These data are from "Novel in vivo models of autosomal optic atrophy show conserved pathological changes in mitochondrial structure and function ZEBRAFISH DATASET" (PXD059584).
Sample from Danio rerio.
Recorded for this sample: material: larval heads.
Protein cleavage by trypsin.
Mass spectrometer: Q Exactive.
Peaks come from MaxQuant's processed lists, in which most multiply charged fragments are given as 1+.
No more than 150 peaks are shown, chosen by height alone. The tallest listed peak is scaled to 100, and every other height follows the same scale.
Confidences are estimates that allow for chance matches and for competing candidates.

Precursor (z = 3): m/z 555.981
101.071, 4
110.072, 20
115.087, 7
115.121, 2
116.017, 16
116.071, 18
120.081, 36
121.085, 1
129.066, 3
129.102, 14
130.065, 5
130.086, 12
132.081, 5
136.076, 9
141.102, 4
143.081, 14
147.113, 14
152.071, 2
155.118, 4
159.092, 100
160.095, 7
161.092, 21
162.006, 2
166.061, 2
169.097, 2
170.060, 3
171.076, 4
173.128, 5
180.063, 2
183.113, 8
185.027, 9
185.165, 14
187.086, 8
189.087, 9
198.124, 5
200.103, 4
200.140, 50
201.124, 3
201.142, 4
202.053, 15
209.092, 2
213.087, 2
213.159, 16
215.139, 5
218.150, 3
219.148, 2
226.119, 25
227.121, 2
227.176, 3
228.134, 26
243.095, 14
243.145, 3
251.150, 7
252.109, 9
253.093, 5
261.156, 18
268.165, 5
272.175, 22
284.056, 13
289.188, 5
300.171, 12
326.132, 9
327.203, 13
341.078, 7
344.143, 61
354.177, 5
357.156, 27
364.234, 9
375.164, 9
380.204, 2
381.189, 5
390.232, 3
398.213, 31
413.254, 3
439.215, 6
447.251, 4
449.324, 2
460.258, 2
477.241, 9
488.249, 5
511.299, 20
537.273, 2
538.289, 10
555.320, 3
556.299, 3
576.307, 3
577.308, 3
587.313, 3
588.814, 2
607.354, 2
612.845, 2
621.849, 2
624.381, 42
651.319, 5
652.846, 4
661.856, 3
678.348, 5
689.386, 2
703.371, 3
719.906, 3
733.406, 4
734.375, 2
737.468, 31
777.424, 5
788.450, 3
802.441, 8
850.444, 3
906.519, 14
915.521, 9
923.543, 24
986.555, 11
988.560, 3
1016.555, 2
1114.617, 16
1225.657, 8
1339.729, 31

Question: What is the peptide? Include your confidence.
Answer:
1) NLVPQQALVVRDGEK (prob. 99%)

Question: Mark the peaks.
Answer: Q immonium 101.071; y1-H2O 129.102; y2-NH3^2 130.065; y1-NH3 130.086; y1 147.113; a2 200.140; a2+i 201.142; b2 228.134; b3 327.203; y12^3 447.251; y11-H2O^2 612.845; y11^2 621.849; y12-NH3^2 661.856; y6 703.371; y13^2 719.906; b7-H2O 733.406; b7-NH3 734.375; y7 802.441; y8 915.521; y9 986.555; y10 1114.617; y11-NH3 1225.657; y12 1339.729